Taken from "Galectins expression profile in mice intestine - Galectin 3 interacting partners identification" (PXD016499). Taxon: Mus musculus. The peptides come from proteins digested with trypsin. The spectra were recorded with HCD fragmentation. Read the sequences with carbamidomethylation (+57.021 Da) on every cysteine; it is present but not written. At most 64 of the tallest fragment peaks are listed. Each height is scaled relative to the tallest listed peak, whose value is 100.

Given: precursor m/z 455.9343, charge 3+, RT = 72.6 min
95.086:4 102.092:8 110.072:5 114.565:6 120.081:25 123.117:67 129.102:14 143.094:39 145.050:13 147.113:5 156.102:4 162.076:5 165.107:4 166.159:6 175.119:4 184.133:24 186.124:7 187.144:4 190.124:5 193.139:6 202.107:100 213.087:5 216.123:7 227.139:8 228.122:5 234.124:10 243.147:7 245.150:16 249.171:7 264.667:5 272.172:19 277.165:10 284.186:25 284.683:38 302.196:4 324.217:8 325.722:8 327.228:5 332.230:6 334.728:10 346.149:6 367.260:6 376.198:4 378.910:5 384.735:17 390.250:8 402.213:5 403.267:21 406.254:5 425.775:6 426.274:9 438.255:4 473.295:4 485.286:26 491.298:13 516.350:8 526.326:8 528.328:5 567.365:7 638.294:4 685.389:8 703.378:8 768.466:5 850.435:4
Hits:
1) [Delta:H(2)C(2)]-IHLTPDFLAGKK (more likely than not, 70%)
Fragment ions: 147.113 y1, 332.230 y3, 403.267 y4, 516.350 y5, 438.255 y8++, 277.165 b2, 390.250 b3, 491.298 b4, 703.378 b6, 129.102 y1-H2O, 249.171 a2, 110.072 imm. H, 120.081 imm. F